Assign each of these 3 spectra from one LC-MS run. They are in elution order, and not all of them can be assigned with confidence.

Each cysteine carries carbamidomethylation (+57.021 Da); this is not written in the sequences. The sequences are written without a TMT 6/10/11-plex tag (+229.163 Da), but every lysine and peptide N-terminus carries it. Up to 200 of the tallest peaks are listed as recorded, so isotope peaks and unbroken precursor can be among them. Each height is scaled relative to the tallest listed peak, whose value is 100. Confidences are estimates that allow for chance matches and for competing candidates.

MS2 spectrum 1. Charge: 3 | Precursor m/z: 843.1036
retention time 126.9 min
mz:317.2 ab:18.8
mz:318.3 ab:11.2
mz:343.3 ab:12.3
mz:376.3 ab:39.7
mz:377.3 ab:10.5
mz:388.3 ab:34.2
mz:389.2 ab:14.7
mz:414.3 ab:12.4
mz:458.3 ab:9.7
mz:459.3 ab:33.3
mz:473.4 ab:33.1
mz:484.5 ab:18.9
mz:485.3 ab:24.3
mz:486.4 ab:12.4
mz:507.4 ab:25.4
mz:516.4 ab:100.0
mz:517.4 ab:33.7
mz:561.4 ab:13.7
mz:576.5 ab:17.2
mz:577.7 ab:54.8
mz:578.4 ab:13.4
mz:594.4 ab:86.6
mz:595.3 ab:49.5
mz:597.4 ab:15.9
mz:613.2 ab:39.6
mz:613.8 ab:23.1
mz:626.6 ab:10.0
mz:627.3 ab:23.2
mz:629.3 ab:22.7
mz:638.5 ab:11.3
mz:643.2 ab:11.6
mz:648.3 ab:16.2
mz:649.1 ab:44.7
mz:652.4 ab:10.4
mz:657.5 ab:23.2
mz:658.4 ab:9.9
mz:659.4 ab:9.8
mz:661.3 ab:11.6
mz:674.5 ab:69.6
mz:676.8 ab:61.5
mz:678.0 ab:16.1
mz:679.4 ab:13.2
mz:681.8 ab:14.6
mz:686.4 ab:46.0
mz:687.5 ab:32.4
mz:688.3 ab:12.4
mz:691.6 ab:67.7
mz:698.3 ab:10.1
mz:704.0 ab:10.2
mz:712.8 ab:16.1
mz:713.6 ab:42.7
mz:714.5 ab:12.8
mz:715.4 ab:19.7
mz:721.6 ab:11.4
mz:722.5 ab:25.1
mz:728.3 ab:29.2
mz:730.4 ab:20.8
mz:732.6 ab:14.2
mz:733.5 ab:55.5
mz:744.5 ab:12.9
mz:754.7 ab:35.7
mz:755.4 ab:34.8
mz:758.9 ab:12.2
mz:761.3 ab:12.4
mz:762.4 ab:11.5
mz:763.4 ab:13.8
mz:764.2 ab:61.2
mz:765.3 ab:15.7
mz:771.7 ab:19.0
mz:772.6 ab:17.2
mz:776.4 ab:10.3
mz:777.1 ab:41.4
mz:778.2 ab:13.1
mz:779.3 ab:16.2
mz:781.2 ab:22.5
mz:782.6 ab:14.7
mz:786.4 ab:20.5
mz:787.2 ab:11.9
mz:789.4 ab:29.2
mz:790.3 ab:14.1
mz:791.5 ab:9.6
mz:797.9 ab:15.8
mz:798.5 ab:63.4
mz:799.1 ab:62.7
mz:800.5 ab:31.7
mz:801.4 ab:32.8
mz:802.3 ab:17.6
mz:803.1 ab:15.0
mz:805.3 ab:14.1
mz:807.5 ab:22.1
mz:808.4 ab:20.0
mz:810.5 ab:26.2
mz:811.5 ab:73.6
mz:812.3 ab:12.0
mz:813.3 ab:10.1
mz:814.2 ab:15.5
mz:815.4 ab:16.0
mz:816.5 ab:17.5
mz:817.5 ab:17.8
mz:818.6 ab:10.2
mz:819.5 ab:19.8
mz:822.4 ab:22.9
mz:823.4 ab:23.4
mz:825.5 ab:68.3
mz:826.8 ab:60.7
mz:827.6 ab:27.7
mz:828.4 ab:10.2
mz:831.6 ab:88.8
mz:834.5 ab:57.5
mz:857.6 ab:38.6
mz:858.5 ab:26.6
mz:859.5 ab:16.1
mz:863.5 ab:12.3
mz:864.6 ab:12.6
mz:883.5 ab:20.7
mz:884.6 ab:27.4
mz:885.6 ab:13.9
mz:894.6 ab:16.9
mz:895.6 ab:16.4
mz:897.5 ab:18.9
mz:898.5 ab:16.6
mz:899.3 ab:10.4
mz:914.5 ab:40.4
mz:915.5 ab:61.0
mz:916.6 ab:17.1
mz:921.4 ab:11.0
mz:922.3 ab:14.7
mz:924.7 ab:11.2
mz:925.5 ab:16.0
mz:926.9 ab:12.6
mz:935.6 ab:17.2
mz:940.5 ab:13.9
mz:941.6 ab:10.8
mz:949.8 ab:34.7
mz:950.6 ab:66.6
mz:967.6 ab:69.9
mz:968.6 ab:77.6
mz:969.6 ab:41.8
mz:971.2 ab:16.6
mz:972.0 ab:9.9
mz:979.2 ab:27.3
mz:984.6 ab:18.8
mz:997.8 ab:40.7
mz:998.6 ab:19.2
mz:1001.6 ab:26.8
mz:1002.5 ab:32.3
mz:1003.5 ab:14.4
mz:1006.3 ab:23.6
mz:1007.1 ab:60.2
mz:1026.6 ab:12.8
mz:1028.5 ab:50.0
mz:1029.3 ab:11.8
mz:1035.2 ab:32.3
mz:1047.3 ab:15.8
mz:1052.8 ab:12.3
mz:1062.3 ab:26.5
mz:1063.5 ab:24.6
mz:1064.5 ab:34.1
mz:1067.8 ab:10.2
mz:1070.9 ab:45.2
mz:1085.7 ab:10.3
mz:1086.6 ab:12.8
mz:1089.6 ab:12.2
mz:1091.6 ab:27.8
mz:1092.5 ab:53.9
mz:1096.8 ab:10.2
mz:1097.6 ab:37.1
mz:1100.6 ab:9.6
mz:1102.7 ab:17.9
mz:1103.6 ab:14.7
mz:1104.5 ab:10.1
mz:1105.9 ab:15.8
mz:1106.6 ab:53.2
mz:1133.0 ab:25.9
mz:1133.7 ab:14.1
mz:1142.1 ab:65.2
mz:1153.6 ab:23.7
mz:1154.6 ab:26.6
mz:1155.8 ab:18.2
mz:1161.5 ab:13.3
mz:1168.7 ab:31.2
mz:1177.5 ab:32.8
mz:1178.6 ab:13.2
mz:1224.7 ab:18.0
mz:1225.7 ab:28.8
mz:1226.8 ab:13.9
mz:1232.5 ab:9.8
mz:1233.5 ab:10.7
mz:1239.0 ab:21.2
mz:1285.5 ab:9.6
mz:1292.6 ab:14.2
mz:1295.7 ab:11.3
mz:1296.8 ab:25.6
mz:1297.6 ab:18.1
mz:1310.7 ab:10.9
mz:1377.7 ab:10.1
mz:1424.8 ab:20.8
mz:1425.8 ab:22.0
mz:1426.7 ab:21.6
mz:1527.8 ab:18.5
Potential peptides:
  LAAGDGPGVWAAETSGGNGLGAAAAR at M+1 [95%]
PTMs: only the fixed ones; Calculated mass: 2525.2826 Da; Share of listed intensity explained: 18%; Bond coverage: 20 of 25; Source protein: Ubiquitin carboxyl-terminal hydrolase MINDY-2 (MINDY2, Q8NBR6); Position in protein: 35-60; Residues the ladder does not order: G4-D5, G6-P7, G8-V9, A24-R26
Fragment ions:
* 317.2 = y3
* 388.3 = y4
* 459.3 = y5
* 516.4 = y6
* 629.3 = y7
* 686.4 = y8
* 800.5 = y9
* 857.6 = y10
* 914.5 = y11
* 1001.6 = y12
* 1102.7 = y13
* 935.6 = y21^2+
* 1092.5 = y25^2+
* 343.3 = b1
* 414.3 = b2
* 485.3 = b3
* 657.5 = b5
* 811.5 = b7
* 967.6 = b9
* 1153.6 = b10
* 1224.7 = b11
* 1295.7 = b12
* 1424.8 = b13
* 949.8 = b19^2+
* 1006.3 = b20^2+
* 1105.9 = b23^2+
* 517.4 = y6 13C
* 658.4 = b5 13C
* 1103.6 = y13 13C
* 1425.8 = b13 13C

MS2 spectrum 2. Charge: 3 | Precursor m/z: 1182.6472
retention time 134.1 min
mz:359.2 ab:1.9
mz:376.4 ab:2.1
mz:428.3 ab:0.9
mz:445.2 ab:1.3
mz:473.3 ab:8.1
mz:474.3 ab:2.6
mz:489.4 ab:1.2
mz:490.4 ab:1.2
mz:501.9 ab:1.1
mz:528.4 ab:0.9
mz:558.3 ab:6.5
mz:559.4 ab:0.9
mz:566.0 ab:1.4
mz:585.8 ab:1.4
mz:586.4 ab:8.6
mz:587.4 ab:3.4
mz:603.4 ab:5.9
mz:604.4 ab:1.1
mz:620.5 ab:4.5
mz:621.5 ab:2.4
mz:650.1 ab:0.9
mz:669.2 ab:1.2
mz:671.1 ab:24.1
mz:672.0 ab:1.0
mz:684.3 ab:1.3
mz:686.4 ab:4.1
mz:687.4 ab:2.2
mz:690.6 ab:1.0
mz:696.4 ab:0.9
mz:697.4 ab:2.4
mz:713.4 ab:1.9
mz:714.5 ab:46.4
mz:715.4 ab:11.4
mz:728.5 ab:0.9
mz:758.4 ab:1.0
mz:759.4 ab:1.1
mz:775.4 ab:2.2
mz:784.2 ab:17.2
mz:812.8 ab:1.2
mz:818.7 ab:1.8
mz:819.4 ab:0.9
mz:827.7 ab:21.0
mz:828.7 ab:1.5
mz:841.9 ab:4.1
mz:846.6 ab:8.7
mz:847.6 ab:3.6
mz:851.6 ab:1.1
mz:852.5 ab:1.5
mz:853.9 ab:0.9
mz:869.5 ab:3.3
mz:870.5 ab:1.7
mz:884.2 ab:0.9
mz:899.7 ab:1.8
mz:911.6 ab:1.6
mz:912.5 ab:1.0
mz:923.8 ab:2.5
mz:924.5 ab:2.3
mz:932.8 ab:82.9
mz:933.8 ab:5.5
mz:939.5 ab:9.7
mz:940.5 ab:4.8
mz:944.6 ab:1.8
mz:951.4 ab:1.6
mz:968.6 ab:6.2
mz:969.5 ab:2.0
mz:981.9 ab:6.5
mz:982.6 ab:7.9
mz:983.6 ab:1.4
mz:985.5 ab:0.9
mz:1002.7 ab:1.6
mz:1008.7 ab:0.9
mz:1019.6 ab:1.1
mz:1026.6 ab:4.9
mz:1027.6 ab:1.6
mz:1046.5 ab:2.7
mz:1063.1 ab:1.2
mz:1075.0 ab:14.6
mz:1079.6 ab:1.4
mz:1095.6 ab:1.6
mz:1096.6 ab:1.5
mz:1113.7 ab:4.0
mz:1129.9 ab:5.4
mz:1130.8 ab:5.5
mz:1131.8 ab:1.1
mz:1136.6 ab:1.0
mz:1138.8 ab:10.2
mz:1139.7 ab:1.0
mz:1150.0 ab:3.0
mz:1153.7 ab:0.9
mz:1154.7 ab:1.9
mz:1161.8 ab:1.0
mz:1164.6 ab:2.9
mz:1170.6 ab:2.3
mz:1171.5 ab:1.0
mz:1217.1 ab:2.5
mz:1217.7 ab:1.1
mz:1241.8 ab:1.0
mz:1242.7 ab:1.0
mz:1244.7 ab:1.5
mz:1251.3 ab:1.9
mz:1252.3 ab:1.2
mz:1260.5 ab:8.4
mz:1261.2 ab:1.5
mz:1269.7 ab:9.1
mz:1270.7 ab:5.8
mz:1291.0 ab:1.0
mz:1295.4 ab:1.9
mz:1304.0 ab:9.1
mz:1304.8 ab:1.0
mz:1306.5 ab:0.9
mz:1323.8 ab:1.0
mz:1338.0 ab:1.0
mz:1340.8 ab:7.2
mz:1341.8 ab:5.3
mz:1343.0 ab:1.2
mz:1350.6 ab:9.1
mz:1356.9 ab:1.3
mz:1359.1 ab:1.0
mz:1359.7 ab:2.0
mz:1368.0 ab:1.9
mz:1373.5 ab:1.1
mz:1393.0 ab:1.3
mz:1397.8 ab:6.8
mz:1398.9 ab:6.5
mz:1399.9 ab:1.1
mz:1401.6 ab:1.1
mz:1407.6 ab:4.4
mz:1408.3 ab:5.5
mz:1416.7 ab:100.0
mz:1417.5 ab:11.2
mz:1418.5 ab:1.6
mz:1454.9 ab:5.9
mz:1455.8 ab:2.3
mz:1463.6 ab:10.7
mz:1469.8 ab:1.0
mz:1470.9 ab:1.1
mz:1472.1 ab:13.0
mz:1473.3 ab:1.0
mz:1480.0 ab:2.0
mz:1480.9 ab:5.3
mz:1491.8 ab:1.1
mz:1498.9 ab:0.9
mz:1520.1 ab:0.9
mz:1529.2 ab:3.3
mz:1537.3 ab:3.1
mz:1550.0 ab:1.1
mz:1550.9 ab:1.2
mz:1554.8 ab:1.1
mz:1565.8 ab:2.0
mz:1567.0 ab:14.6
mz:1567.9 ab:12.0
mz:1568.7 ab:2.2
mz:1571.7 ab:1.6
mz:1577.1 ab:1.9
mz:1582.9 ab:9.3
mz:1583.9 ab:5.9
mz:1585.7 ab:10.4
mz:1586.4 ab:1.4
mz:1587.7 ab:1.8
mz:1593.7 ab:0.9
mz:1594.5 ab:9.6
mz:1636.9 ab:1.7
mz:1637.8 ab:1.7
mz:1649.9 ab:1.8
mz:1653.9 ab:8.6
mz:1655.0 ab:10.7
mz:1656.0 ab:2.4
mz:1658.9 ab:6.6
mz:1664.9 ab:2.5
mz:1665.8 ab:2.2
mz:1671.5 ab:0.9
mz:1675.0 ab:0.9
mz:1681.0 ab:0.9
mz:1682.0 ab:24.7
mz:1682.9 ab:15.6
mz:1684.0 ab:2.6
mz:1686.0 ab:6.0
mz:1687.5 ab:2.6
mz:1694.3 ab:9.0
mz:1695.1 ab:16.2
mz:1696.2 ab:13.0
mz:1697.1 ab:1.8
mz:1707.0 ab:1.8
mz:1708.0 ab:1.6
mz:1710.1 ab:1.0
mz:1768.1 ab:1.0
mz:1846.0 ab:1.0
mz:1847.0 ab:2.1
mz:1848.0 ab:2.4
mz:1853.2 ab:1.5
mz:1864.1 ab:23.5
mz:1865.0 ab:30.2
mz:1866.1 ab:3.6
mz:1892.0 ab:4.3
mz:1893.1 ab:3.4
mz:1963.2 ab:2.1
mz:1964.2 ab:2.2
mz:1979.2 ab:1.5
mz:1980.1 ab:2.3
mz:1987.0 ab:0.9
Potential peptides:
  ENLQPQSSGVQGQ[+0.9840]VPISPEPLQRPEMLK [70%]
  ENLQPQSSGVQ[+0.9840]GQVPISPEPLQRPEMLK [10%]
  ENLQPQSSGVQGQVPISPEPLQ[+0.9840]RPEMLK [5%]
Source protein: CUE domain-containing protein 2 (CUEDC2, Q9H467); Position in protein: 94-121
Fragment ions (first sequence):
* 376.4 = y1
* 620.5 = y3
* 846.6 = y5
* 1130.8 = y7
* 1340.8 = y9
* 671.1 = y9^2+
* 1567.0 = y11
* 784.2 = y11^2+
* 1653.9 = y12
* 827.7 = y12^2+
* 1864.1 = y14
* 932.8 = y14^2+
* 1963.2 = y15
* 1075.0 = y17^2+
* 1260.5 = y21^2+
* 1304.0 = y22^2+
* 1416.7 = y24^2+
* 1480.9 = y25^2+
* 1537.3 = y26^2+
* 1594.5 = y27^2+
* 473.3 = b2
* 586.4 = b3
* 714.5 = b4
* 939.5 = b6
* 1026.6 = b7
* 1170.6 = b9
* 1269.7 = b10
* 1397.8 = b11
* 1980.1 = b17
* 1350.6 = b23^2+
* 1463.6 = b25^2+
* 603.4 = y3-NH3
* 1847.0 = y14-NH3
* 1565.8 = b13-H2O
* 1664.9 = b14-H2O
* 558.3 = a3
* 686.4 = a4
* 1655.0 = a14
* 1865.0 = a16
* 1585.7 = y27-H2O^2+ or b27^2+
* 474.3 = b2 13C
* 587.4 = b3 13C
* 604.4 = y3-NH3 13C
* 621.5 = y3 13C
* 715.4 = b4 13C
* 847.6 = y5 13C
* 940.5 = b6 13C
* 1027.6 = b7 13C
* 1131.8 = y7 13C
* 1171.5 = b9 13C
* 1270.7 = b10 13C
* 1398.9 = b11 13C
* 1567.9 = y11 13C
* 1848.0 = y14-NH3 13C
* 1964.2 = y15 13C

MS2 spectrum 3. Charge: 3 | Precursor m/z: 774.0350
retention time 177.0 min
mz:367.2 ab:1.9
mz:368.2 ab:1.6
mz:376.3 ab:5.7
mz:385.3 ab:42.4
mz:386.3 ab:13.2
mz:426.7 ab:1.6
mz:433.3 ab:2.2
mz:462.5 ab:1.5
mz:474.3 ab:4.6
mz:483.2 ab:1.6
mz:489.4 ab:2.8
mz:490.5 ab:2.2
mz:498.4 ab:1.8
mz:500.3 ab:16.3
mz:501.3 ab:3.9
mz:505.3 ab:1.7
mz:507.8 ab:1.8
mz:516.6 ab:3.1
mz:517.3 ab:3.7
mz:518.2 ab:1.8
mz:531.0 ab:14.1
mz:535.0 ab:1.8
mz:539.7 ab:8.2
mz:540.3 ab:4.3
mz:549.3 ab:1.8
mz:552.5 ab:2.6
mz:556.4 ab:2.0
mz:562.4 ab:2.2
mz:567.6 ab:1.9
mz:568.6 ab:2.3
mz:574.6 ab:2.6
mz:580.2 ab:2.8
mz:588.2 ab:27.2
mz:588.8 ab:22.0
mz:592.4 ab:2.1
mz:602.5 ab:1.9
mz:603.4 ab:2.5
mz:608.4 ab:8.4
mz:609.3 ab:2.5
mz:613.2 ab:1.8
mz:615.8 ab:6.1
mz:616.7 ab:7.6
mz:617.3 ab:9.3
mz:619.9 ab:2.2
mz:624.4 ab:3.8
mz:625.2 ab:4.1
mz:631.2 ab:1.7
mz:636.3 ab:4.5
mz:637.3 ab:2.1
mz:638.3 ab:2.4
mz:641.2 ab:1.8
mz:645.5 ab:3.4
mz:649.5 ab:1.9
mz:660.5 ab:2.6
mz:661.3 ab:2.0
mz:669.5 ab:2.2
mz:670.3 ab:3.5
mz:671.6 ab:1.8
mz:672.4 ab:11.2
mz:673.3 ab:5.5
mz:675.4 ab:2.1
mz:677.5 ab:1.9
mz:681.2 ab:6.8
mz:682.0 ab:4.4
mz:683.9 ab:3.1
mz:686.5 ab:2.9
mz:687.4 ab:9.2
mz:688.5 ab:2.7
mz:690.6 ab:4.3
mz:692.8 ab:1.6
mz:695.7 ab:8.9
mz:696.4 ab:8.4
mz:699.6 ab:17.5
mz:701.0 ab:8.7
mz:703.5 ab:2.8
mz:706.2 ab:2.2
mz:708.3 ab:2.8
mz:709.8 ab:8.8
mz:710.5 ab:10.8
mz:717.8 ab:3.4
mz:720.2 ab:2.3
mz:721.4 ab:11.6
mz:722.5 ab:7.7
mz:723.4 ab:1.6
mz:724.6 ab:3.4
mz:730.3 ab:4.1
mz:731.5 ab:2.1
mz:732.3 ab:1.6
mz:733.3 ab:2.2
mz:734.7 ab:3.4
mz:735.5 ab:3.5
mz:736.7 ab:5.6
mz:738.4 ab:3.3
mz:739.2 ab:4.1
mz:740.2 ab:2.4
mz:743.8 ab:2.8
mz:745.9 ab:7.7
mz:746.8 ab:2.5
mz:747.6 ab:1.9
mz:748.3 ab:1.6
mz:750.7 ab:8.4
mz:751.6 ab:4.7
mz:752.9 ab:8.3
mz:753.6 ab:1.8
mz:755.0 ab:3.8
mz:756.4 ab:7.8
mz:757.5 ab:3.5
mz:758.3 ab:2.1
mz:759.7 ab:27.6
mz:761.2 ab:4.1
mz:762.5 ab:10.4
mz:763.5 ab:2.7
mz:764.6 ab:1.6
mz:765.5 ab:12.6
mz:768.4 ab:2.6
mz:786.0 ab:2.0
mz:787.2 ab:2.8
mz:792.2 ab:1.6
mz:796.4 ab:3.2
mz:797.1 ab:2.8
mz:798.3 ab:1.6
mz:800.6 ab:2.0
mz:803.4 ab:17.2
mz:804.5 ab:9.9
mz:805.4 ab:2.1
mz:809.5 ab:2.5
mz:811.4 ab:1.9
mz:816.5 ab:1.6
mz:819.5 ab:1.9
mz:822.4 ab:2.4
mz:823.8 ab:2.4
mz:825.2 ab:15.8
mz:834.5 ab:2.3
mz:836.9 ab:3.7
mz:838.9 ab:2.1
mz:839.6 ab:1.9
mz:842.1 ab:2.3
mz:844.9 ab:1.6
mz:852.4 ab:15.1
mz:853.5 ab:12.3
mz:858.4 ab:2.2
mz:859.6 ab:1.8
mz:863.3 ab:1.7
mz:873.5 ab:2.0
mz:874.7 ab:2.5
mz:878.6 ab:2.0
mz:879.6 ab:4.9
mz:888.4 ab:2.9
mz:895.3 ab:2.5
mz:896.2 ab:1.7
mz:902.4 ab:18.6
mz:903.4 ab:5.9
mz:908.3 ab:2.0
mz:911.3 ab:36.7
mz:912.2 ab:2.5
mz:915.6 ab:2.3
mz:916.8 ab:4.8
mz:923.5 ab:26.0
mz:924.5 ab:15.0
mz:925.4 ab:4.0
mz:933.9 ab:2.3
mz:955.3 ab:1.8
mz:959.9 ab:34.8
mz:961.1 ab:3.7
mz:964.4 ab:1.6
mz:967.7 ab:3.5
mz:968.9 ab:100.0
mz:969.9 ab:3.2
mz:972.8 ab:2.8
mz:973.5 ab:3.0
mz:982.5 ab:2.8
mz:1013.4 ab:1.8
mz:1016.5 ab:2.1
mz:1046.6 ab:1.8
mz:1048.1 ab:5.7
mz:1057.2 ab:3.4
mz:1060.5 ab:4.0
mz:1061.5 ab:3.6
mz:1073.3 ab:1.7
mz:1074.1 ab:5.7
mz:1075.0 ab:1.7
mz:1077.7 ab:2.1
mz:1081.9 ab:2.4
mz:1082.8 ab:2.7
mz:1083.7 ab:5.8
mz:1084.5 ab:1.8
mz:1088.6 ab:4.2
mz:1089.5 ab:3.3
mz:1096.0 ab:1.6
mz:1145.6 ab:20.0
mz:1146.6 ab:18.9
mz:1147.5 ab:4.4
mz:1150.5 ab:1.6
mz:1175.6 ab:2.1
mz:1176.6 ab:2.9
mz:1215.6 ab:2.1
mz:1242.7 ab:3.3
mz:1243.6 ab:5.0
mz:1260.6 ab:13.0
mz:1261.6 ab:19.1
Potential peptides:
  ACFLMAHN[+0.9840]GWVMGDDPLR [98%]
PTMs: deamidation on N8; Calculated mass: 2319.0802 Da; Precursor error: +1.3 ppm; Share of listed intensity explained: 43%; Bond coverage: 12 of 17; Source protein: Glycogen debranching enzyme (AGL, P35573); Position in protein: 452-469; Residues the ladder does not order: A1-F3, G13-D14, P16-R18
Fragment ions:
* 385.3 = y3
* 500.3 = y4
* 672.4 = y6
* 803.4 = y7
* 902.4 = y8
* 1088.6 = y9
* 1145.6 = y10
* 1260.6 = y11
* 699.6 = y12^2+
* 608.4 = b3
* 721.4 = b4
* 852.4 = b5
* 923.5 = b6
* 1060.5 = b7
* 531.0 = b7^2+
* 1175.6 = b8
* 709.8 = b10^2+
* 759.7 = b11^2+
* 825.2 = b12^2+
* 911.3 = b14^2+
* 968.9 = b15^2+
* 701.0 = b10-H2O^2+
* 433.3 = a2
* 386.3 = y3 13C
* 501.3 = y4 13C
* 609.3 = b3 13C
* 673.3 = y6 13C
* 804.5 = y7 13C
* 903.4 = y8 13C
* 924.5 = b6 13C
* 1089.5 = y9 13C

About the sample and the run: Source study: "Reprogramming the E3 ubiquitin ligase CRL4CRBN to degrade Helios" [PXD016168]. Sample origin: Homo sapiens. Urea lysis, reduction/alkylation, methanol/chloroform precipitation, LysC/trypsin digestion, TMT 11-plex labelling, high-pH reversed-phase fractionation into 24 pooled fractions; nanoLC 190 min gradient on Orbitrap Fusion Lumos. Sample details: run type: fraction series; strain: Jurkat; material: cells; health: T-cell acute lymphoblastic leukemia cell line; time: 4 hours; tmt channels: vehicle (DMSO) x3, ALV1 1 µM, ALV2 1 µM; fraction: 10. The enzyme used for digestion was trypsin. The peptide ions were fragmented by CID; the mass spectrometer was Orbitrap Fusion Lumos. Fragment tolerance: 0.5 m/z.